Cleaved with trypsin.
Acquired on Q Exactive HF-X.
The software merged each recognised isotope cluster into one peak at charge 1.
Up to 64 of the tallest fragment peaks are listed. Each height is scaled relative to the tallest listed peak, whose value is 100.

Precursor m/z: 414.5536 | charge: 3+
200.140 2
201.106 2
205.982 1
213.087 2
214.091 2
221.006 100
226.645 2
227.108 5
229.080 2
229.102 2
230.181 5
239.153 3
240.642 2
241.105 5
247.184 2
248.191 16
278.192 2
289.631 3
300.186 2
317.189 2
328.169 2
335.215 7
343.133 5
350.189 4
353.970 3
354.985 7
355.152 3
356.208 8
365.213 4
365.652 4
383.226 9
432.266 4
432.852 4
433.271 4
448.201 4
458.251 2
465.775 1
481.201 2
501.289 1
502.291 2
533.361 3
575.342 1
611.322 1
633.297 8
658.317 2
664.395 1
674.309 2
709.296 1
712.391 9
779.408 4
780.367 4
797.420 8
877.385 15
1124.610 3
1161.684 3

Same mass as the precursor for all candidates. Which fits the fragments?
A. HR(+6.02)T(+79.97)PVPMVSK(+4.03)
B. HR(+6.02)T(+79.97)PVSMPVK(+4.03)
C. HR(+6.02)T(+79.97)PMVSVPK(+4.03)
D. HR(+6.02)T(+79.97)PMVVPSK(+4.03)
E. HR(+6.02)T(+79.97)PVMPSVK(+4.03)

Candidate C, HR(+6.02)T(+79.97)PMVSVPK(+4.03). For the b and y ions, the match counts are 5 for A, 6 for B, 10 for C, 8 for D and 5 for E.

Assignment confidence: 0.99
Interpreted peaks: 230.18 -> y2-H2O, 240.64 -> b4-H3PO4++, 241.11 -> b3++, 248.19 -> y2, 289.63 -> b4++, 300.19 -> b2, 328.17 -> internal PMV, 355.15 -> b5++, 383.23 -> b3-H3PO4, 448.20 -> b7++, 481.20 -> b3, 533.36 -> y5, 611.32 -> b5-H3PO4, 664.40 -> y6, 709.30 -> b5, 797.42 -> b7-H3PO4, 877.39 -> b7-H2O